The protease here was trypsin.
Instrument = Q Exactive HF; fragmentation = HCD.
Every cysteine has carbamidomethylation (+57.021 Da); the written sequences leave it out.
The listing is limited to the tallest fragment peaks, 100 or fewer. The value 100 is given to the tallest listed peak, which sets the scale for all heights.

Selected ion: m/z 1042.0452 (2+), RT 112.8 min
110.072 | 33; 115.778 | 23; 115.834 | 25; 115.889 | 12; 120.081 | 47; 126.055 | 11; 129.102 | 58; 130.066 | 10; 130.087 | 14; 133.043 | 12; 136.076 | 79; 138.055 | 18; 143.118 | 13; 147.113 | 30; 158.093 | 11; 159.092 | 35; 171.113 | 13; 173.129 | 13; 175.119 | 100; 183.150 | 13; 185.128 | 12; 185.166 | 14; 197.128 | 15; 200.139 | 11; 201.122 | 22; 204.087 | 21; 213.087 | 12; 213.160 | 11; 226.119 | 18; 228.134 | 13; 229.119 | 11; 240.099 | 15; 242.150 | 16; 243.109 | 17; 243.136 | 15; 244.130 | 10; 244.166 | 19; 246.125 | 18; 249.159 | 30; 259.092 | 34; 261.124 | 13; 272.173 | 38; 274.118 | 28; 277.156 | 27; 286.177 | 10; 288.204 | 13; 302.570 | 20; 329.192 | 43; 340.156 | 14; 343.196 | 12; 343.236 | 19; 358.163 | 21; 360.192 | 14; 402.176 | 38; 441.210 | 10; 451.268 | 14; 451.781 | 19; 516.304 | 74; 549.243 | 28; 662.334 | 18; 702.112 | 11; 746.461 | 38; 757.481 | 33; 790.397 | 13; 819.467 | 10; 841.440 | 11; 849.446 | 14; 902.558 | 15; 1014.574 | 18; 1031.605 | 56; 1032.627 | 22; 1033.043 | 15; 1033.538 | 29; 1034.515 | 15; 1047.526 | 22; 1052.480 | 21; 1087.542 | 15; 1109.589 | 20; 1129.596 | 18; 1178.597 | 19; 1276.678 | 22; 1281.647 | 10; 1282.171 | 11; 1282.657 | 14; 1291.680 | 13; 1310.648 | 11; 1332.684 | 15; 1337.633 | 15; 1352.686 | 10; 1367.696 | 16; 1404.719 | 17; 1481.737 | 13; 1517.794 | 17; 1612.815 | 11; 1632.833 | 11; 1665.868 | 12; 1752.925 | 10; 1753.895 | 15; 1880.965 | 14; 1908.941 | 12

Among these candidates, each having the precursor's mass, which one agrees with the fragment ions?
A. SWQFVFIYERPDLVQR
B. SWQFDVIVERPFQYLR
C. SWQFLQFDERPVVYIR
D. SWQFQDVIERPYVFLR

C, SWQFLQFDERPVVYIR. Match counts for b and y ions: 6 for A, 9 for B, 17 for C and 7 for D.

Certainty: near certain
Ions assigned:
imm(F): 120.081
imm(Y): 136.076
y1-17: 158.093
imm(W): 159.092
y1: 175.119
PV internal: 197.128
LQ internal: 242.150
a2: 246.125
YI-28 internal: 249.159
b2: 274.118
YI internal: 277.156
y2: 288.204
b3: 402.176
y3: 451.268
y8^2+: 516.304
b4: 549.243
b5: 662.334
y6: 746.461
b6: 790.397
y13^2+: 841.440
y7: 902.558
y8-17: 1014.574
y8: 1031.605
parent-18^2+: 1033.043
parent-17^2+: 1033.538
b8: 1052.480
y9-17: 1129.596
y10-17: 1276.678
b10: 1337.633
y11-17: 1404.719
y12-17: 1517.794
b13: 1632.833
a15: 1880.965
b15: 1908.941